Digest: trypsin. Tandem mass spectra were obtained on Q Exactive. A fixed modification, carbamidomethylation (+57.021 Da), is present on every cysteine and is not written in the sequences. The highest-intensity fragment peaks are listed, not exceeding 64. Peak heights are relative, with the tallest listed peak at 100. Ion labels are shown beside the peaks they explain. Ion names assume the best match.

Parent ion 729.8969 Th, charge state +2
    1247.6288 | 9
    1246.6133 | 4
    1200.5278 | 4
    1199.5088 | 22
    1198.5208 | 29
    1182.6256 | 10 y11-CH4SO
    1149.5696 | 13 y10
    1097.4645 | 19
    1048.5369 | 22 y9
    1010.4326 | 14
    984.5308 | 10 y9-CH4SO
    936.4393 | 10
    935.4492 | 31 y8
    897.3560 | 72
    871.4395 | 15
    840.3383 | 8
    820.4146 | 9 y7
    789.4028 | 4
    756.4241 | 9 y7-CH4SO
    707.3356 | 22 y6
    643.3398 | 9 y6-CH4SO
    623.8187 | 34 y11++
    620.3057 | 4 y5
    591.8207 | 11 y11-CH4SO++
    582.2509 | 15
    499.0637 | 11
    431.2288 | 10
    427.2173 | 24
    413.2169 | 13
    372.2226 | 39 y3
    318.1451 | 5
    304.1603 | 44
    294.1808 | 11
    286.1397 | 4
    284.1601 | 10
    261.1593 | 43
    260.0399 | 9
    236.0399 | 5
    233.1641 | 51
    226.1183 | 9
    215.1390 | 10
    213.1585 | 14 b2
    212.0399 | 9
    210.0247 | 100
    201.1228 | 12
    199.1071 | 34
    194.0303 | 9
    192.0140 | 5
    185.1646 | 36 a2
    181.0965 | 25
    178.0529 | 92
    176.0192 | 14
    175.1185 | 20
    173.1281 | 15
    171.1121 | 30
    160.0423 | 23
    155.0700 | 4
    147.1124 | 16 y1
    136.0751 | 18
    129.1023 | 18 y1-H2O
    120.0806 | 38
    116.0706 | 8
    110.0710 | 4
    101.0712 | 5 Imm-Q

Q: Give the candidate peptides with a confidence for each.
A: VLPTIDLSTM[Oxidation]PQK [99%]

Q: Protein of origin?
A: Titin (TTN, Q8WZ42, Homo sapiens), residues 30661 to 30673 (other genes whose proteins hold it: 1).

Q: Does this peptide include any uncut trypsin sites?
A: Missed sites: 0.